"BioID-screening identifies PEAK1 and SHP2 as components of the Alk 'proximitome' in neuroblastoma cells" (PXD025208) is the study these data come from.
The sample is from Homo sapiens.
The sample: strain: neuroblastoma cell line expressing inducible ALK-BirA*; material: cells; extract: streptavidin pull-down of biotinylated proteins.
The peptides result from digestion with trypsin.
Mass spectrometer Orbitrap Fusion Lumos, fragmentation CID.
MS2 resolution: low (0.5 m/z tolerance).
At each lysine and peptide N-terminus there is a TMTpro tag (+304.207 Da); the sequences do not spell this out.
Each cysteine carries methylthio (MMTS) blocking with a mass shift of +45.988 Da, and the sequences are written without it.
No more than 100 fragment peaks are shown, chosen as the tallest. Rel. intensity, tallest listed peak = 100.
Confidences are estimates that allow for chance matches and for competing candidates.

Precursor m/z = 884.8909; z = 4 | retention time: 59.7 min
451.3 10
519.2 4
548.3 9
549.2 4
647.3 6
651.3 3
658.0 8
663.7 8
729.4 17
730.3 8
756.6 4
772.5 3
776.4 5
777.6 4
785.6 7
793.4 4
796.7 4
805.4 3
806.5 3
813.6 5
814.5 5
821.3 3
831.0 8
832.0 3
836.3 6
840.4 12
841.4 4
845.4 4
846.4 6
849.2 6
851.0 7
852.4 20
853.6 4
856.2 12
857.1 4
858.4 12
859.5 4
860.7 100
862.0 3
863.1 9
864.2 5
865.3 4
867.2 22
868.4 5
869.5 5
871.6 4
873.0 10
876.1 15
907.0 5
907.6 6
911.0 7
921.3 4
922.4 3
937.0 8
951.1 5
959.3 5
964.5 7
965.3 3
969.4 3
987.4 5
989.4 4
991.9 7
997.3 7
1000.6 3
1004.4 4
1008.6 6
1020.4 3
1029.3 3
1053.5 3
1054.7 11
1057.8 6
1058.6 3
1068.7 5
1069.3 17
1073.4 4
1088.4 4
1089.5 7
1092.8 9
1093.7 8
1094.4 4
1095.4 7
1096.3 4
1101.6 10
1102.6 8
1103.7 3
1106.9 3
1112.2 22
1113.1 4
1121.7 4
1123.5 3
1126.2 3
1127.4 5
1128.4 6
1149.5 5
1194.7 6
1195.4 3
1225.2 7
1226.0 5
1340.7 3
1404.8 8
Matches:
1) DGAVEDEEGEGEDGEERDPETEEPLWASR | very high, 99%
Modified residues: only the fixed ones | Molecular formula: C139[13C]7H219N37[15N]2O63 | Monoisotopic mass: 3535.5307 Da | Precursor error: +1.1 ppm | Explained intensity: 20% | Backbone bonds with an ion: 12 of 28 | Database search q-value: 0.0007 | From protein: Inner nuclear membrane protein Man1 (LEMD3, Q9Y2U8) | Location: 214-242 | Measured neutral mass: 3535.534 Da | Order taken from the database: D1-A3, D6-E7, G9-E10, G11-R17, P19-T21, P24-L25, W26-R29
Annotation:
y4: 519.2
b3: 548.3
b3 M+1: 549.2
b4: 647.3
y11++: 658.0
y6: 729.4
y6 M+1: 730.3
b5: 776.4
y7-H2O: 840.4
y7: 858.4
y7 M+1: 859.5
y8: 987.4
b7: 1020.4
b17++: 1054.7
y19++: 1101.6
b18++: 1112.2
b8: 1149.5